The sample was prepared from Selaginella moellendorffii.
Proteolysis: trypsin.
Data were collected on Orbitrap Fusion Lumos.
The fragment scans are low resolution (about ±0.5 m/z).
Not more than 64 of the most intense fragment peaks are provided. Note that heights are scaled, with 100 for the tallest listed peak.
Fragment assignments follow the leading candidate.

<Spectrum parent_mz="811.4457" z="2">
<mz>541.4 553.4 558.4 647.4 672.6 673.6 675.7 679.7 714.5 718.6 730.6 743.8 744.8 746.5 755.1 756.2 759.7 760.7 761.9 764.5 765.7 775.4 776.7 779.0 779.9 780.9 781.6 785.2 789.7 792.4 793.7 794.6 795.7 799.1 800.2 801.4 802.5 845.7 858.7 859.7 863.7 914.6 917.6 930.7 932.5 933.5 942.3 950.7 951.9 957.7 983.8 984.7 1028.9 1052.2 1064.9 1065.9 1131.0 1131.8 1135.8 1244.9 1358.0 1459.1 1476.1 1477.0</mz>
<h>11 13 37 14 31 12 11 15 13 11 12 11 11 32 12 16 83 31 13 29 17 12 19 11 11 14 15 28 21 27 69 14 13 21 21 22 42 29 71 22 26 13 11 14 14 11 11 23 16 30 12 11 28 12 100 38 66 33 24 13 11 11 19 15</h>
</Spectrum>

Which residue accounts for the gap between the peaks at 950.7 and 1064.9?
A residue mass of 114.0, that of asparagine (N), matches the observed gap of 114.2.

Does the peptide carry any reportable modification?
The answer is no.

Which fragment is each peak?
558.4 [y5+]; 672.6 [y6+]; 759.7 [y7+]; 858.7 [y8+]; 957.7 [y9+]; 1028.9 [y10+]; 1244.9 [y12+]; 1358.0 [y13+]; 679.7 [y13++]; 764.5 [b7+]; 863.7 [b8+]; 950.7 [b9+]; 1064.9 [b10+]; 1476.1 [b14+]; 647.4 [b6-H2O+]; 746.5 [b7-H2O+]; 845.7 [b8-H2O+]; 802.5 [parent-H2O++]; 673.6 [y6+ 13C]; 760.7 [y7+ 13C]; 859.7 [y8+ 13C]; 1065.9 [b10+ 13C]; 1477.0 [b14+ 13C]

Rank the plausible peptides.
1) TYLSEAVVSNGQLLK	99%

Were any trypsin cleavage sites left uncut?
Missed sites: 0.

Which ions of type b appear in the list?
b7, b8, b9, b10 and b14.

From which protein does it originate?
snRNP core protein D2 (SELMODRAFT_439675, D8R4X9), residues 437 to 451; number of other genes with the same peptide: 1.

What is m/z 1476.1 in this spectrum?
m/z 1476.1 corresponds to b14+, i.e. the first 14 residues (TYLSEAVVSNGQLL), charge 1+.